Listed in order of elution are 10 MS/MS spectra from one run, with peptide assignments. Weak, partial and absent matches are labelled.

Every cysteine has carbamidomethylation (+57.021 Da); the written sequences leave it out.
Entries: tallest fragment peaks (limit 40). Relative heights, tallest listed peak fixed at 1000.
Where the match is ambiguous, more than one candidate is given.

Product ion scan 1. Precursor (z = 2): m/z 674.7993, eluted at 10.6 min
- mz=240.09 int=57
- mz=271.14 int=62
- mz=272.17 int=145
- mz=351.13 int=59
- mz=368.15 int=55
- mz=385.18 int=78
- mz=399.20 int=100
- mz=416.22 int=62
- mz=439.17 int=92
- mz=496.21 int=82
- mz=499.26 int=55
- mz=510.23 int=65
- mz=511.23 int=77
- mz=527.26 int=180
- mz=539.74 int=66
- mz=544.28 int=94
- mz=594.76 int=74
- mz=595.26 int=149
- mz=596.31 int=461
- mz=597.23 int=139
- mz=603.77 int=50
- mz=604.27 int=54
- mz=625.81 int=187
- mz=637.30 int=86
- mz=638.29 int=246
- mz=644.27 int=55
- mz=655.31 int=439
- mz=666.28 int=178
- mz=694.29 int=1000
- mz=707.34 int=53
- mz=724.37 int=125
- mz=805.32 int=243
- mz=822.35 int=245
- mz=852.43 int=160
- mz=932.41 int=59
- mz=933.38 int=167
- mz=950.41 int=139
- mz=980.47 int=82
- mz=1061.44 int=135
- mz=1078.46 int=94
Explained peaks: 694.29 (y6), 596.31 (y6-H3PO4), 655.31 (b6), 638.29 (b6-NH3), 822.35 (y7), 805.32 (y7-NH3), 625.81 (precursor-H3PO4^2+), 527.26 (b5), 666.28 (precursor-NH3^2+), 933.38 (y8-NH3), 852.43 (y8-H3PO4), 595.26 (y10-NH3^2+), 272.17 (y2), 597.23 (y5), 950.41 (y8), 1061.44 (y9-NH3), 724.37 (y7-H3PO4), 399.20 (b4), 1078.46 (y9), 439.17 (y3), 637.30 (b6-H2O), 980.47 (y9-H3PO4), 385.18 (internal QQQ), 594.76 (y10-H2O^2+), 539.74 (y9^2+), 510.23 (b5-NH3), 271.14 (b3), 932.41 (y8-H2O), 499.26 (y5-H3PO4), 604.27 (y10^2+ M+1), 603.77 (y10^2+)
Candidate: AAQQQQPSAS[Phospho]PR
Confidence: very strong, 98%
Lower-ranked matches: nothing close
Intensity explained: 90%
Bonds covered: 8 of 11
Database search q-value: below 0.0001

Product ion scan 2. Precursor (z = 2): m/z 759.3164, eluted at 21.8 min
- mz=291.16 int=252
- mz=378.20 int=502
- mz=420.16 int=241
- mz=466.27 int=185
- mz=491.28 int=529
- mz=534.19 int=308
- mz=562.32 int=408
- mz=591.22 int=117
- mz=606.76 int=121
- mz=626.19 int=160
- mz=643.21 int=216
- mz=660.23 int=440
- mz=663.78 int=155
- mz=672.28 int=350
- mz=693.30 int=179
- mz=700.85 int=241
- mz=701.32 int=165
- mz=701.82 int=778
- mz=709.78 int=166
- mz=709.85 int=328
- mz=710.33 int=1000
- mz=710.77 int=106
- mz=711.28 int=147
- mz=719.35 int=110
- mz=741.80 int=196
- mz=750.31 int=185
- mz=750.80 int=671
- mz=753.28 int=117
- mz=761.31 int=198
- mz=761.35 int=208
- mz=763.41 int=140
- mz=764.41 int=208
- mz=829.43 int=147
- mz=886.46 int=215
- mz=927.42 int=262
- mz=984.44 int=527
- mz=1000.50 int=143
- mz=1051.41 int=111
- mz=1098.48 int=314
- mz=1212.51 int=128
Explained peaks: 710.33 (precursor-H3PO4^2+), 750.80 (precursor-NH3^2+), 491.28 (y5), 984.44 (y10), 378.20 (y4), 660.23 (b7-H3PO4), 562.32 (y6), 672.28 (y13^2+), 1098.48 (y11), 534.19 (b5), 927.42 (y9), 291.16 (y3), 420.16 (b4), 886.46 (y10-H3PO4), 750.31 (precursor-H2O^2+), 1000.50 (y11-H3PO4), 606.76 (y12^2+), 591.22 (b6)
Candidate: SSMNNGS[Phospho]PTALSGSK
Confidence: strong, 95%
Lower-ranked matches: nothing close
Intensity explained: 60%
Bonds covered: 9 of 14
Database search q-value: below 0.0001

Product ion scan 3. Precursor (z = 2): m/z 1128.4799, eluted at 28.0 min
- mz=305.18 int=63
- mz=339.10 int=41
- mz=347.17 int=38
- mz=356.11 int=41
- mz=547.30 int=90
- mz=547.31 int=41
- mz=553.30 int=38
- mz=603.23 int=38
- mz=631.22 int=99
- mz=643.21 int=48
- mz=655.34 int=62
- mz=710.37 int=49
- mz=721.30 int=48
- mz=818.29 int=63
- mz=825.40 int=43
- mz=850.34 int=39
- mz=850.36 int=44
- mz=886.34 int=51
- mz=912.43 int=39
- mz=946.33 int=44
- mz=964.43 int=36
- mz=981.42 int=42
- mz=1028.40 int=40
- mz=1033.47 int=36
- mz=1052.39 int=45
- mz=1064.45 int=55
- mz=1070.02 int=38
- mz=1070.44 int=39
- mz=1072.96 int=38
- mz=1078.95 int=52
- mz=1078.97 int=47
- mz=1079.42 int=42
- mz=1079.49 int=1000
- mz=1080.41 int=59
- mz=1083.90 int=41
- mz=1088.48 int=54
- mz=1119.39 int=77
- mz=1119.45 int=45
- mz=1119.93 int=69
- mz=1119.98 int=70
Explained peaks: 1079.49 (precursor-H3PO4^2+), 1119.98 (precursor-NH3^2+), 721.30 (y6), 1052.39 (y9), 850.34 (y7), 347.17 (y3), 553.30 (b5)
Candidate: AVRPEVNTVAS[Phospho]SDEVCDGDR
Confidence: weak, 60%
Lower-ranked matches: AVRPEVNT[Phospho]VASSDEVCDGDR (very weak, 15%); AVRPEVNTVASS[Phospho]DEVCDGDR (very weak, 10%)

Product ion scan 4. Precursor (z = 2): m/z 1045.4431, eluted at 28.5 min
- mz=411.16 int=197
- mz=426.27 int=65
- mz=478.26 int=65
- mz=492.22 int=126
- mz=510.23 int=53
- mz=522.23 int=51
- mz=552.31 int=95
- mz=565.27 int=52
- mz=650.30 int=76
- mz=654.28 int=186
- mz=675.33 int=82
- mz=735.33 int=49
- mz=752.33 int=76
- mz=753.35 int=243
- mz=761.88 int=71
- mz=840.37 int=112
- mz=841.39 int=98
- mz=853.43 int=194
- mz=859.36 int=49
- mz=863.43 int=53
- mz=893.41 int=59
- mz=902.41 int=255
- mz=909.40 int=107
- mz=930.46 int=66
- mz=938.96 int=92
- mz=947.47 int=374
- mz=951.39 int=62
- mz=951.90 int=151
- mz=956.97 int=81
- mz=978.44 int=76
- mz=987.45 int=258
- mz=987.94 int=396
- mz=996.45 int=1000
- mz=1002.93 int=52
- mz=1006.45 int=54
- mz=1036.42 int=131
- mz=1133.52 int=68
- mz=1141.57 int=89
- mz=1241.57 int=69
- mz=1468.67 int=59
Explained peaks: 996.45 (precursor-H3PO4^2+), 902.41 (y18-H3PO4^2+), 753.35 (b8), 411.16 (y3), 654.28 (b7), 1036.42 (precursor-H2O^2+), 492.22 (b5-H2O), 840.37 (b9), 909.40 (b10-H2O), 650.30 (y6-H3PO4), 1241.57 (b13), 426.27 (y4-H3PO4), 951.39 (y18^2+), 1468.67 (b16-H3PO4), 510.23 (b5), 565.27 (internal PSHGSV), 735.33 (b8-H2O), 859.36 (y16^2+)
Candidate: STPSHGSVSSLNSTGS[Phospho]LS[Phospho]PK
Confidence: weak, 55%
Lower-ranked matches: STPSHGSVSS[Phospho]LNSTGSLS[Phospho]PK (very weak, 25%); STPSHGSVSSLNST[Phospho]GSLS[Phospho]PK (very weak, 10%)

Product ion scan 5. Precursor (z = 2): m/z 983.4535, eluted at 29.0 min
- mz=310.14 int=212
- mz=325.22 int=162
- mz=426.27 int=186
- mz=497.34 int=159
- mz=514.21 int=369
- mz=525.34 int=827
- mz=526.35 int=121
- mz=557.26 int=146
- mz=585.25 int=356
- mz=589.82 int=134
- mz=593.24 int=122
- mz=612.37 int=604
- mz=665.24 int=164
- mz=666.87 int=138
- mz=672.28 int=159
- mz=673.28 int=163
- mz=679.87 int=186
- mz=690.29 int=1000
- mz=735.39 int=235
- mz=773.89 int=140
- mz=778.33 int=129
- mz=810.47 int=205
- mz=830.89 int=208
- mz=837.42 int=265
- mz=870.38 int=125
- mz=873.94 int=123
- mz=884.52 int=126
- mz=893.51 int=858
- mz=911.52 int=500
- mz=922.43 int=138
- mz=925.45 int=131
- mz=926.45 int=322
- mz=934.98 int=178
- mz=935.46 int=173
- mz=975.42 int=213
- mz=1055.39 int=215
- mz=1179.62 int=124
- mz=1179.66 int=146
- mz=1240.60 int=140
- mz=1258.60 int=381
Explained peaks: 690.29 (y7), 893.51 (b9-H2O), 525.34 (b5), 612.37 (b6), 911.52 (b9), 1258.60 (b12-H2O), 514.21 (internal PTEGE), 585.25 (internal PTEGEA), 1055.39 (y10), 830.89 (b16^2+), 810.47 (b8), 426.27 (b4), 325.22 (b3), 497.34 (a5), 672.28 (y7-H2O), 922.43 (b18-NH3^2+), 589.82 (b12-H3PO4^2+), 593.24 (y6)
Candidate: KPVTVSPTTPTS[Phospho]PTEGEAS
Confidence: moderate, 75%
Lower-ranked matches: KPVTVSPTTPT[Phospho]SPTEGEAS (very weak, 20%)

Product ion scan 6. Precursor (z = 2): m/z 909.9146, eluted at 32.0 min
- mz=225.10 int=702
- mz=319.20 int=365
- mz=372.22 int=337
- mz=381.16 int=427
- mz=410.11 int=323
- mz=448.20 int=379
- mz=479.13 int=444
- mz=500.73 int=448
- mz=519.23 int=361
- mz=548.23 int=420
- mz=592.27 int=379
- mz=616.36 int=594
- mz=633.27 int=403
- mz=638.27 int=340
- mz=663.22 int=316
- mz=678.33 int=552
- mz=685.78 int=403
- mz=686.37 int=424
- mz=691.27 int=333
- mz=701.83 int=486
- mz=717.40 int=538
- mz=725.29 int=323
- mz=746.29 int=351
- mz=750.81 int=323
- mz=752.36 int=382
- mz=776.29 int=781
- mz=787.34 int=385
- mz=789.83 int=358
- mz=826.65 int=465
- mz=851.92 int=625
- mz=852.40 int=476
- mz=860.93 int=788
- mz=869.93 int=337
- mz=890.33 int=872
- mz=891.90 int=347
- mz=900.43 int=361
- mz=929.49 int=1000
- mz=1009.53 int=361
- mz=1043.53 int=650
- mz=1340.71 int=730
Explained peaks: 929.49 (y9), 890.33 (b8), 860.93 (precursor-H3PO4^2+), 776.29 (b7), 1340.71 (y13), 225.10 (b2), 1043.53 (y10), 616.36 (y6), 678.33 (b7-H3PO4), 717.40 (y7), 701.83 (b14-H3PO4^2+), 479.13 (b4), 381.16 (b4-H3PO4), 752.36 (b15-H3PO4^2+), 319.20 (y3), 750.81 (b14^2+), 663.22 (b6)
Candidate: SHSS[Phospho]PSLNPDTSPITAK
Confidence: moderate, 75%
Lower-ranked matches: SHS[Phospho]SPSLNPDTSPITAK (very weak, 20%)

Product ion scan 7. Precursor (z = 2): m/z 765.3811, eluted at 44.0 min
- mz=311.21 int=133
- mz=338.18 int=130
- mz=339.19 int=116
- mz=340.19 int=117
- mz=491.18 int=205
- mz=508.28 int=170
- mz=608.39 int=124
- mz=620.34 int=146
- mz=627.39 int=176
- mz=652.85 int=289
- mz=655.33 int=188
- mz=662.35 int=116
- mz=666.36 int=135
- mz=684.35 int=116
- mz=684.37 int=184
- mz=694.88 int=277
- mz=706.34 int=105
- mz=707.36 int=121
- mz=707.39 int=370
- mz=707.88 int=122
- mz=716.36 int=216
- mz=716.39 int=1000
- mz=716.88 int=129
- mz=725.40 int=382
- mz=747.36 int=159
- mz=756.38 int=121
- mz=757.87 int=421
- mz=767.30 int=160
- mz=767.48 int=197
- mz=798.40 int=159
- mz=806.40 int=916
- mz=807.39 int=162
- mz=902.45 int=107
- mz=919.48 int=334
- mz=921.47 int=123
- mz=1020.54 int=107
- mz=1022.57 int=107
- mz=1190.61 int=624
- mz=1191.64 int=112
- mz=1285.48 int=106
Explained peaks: 716.39 (precursor-H3PO4^2+), 806.40 (y6), 1190.61 (y10-H3PO4), 919.48 (y7), 311.21 (b3-H3PO4), 338.18 (y2), 756.38 (precursor-H2O^2+), 902.45 (y7-NH3), 1020.54 (y8), 706.34 (b6-H2O)
Candidate: KLS[Phospho]TTLPEIEYR
Confidence: moderate, 75%
Lower-ranked matches: KLST[Phospho]TLPEIEYR (very weak, 20%)

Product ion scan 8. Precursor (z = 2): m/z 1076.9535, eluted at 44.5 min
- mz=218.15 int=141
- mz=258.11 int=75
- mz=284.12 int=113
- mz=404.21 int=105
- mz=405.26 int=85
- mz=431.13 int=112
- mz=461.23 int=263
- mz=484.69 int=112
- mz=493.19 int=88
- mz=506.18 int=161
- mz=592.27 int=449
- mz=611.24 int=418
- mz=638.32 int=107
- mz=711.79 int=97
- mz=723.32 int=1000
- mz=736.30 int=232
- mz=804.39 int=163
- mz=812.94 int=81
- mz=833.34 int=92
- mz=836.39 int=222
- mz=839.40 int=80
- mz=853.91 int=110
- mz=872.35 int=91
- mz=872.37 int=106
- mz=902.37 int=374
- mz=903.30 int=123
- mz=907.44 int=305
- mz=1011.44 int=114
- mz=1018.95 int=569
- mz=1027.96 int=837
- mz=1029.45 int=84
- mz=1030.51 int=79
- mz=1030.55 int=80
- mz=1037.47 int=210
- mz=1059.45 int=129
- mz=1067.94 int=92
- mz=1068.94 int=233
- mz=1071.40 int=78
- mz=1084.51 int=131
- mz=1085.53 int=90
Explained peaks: 723.32 (y7), 1027.96 (precursor-H3PO4^2+), 592.27 (y6), 611.24 (b5), 907.44 (y9), 461.23 (y5), 836.39 (y8), 218.15 (y2), 404.21 (y4), 1067.94 (precursor-H2O^2+), 258.11 (internal ADA)
Candidate: KS[Phospho]SLDSNSSEMAIMMGADAK
Confidence: very weak, 35%
Lower-ranked matches: KSS[Phospho]LDSNSSEMAIMMGADAK (very weak, 25%); KSSLDSNSS[Phospho]EMAIMMGADAK (very weak, 10%); KSSLDSNS[Phospho]SEMAIMMGADAK (very weak, 10%); another sequence or form (very weak, 20%)

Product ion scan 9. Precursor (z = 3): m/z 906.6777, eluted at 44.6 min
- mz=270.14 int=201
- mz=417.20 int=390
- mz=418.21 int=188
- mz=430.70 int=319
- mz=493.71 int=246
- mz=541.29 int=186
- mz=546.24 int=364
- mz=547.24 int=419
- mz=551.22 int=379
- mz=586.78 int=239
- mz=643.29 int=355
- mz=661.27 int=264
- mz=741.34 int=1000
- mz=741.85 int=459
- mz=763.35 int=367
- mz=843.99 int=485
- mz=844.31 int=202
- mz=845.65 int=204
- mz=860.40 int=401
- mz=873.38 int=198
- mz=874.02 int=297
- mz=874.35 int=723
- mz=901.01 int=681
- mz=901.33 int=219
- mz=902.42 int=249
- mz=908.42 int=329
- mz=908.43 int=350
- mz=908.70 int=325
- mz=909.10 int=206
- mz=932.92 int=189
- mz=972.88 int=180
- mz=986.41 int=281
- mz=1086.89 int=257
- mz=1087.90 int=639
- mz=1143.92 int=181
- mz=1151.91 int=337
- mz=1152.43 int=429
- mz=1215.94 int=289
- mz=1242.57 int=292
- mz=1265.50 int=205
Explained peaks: 874.35 (precursor-H3PO4^3+ M+1), 901.01 (precursor-NH3^3+), 843.99 (y22^3+), 417.20 (b4), 551.22 (y9^2+), 546.24 (b5), 643.29 (y5), 874.02 (precursor-H3PO4^3+), 1215.94 (y21^2+), 986.41 (y8), 661.27 (b6), 1086.89 (y19^2+), 493.71 (y8^2+), 1265.50 (y22^2+), 270.14 (b3-H2O)
Candidate: STVEEDNDS[Phospho]GGFDALDLDDDSHER
Confidence: strong, 90%
Lower-ranked matches: nothing close
Intensity explained: 40%
Bonds covered: 8 of 23
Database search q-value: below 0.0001

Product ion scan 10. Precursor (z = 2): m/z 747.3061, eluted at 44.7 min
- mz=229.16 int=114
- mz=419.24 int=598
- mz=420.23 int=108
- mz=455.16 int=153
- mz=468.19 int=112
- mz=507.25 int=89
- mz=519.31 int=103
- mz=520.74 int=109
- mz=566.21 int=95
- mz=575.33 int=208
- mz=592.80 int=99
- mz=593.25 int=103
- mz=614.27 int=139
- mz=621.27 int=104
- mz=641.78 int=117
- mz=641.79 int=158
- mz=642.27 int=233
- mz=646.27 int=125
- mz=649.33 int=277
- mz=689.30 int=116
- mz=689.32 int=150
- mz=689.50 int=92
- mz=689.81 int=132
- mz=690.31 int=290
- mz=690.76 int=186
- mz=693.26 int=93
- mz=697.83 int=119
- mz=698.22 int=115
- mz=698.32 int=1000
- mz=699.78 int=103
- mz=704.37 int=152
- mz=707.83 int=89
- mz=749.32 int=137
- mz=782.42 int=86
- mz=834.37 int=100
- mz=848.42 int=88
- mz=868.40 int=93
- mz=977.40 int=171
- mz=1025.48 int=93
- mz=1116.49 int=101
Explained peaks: 698.32 (precursor-H3PO4^2+), 419.24 (y3), 575.33 (y5), 690.76 (y12^2+), 977.40 (b10-H3PO4), 704.37 (y6), 641.78 (y12-H3PO4^2+), 593.25 (y11-H3PO4^2+), 1116.49 (y10), 848.42 (y8)
Candidate: LPS[Phospho]TS[Phospho]GSEGVPFR
Confidence: weak, 40%
Lower-ranked matches: LPS[Phospho]T[Phospho]SGSEGVPFR (very weak, 25%); LPST[Phospho]S[Phospho]GSEGVPFR (very weak, 20%); LPS[Phospho]TSGS[Phospho]EGVPFR (very weak, 5%)

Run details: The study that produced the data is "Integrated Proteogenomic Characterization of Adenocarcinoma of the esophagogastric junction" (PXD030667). Sample organism: Homo sapiens. Digestion was done with trypsin. Analysis was carried out on autoflex.